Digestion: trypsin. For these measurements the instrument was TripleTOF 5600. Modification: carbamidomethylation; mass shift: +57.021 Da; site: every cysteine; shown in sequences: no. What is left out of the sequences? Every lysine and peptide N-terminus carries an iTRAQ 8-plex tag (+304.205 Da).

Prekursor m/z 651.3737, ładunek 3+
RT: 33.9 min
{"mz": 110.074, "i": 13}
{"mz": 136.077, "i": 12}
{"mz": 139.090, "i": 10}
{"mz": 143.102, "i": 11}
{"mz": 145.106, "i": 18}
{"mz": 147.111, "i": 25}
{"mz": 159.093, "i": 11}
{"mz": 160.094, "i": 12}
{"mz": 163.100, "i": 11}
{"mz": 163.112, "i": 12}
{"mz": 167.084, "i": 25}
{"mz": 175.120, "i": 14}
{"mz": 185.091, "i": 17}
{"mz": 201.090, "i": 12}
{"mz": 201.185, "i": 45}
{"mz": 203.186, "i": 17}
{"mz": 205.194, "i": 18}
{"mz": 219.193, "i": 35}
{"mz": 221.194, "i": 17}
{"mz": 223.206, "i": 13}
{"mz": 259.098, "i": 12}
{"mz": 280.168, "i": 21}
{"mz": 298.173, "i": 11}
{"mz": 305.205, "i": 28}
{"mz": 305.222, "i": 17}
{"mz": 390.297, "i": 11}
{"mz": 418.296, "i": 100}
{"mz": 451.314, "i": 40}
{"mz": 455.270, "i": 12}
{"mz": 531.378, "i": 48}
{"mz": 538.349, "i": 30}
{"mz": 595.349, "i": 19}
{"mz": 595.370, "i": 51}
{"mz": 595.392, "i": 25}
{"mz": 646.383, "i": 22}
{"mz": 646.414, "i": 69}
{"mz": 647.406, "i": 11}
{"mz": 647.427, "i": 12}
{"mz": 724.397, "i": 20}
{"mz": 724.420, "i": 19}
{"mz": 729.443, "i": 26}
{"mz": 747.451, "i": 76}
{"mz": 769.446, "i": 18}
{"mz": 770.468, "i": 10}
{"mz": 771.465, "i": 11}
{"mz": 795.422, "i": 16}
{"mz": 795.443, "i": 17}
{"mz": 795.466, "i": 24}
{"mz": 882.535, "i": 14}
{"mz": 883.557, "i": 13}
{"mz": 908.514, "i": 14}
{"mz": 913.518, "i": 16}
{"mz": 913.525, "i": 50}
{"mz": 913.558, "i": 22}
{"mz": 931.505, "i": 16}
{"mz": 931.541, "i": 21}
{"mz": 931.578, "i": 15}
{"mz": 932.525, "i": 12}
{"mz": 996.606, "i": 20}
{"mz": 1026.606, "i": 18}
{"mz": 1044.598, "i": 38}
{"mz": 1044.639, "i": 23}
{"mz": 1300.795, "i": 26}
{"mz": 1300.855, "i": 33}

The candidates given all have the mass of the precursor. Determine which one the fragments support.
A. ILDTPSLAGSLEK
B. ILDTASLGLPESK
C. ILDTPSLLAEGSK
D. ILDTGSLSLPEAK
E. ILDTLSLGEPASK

C = ILDTPSLLAEGSK. Count of matched b and y ions: 7 for A, 6 for B, 11 for C, 5 for D and 6 for E.

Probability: 99%
Fragment ions: 185.091 = int(PS), 390.297 = a(1), 418.296 = b(1), 451.314 = y(1), 531.378 = b(2), 538.349 = y(2), 595.370 = y(3), 646.414 = b(3), 724.420 = y(4), 729.443 = b(4)-H2O, 747.451 = b(4), 795.443 = y(5), 913.525 = b(6)-H2O, 931.541 = b(6), 1026.606 = b(7)-H2O, 1044.639 = b(7)